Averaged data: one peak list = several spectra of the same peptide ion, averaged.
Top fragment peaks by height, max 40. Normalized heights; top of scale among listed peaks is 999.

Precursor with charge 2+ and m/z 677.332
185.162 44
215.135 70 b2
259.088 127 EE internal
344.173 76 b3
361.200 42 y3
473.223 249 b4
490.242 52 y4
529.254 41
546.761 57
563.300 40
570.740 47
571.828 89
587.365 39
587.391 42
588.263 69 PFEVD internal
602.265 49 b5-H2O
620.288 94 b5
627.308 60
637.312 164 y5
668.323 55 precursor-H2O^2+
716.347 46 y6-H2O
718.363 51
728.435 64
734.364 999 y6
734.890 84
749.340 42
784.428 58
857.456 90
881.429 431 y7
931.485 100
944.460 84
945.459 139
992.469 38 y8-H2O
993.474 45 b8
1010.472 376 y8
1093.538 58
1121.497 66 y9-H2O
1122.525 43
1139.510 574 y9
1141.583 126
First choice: TLEEFPFEVDK
Chance of being right: 0.99
Mods: none
Calculated monoisotopic mass: 1352.6500 Da
Bond coverage: 7 of 10

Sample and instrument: Sampled organism(s): Zea mays. Peptides were fragmented with CID.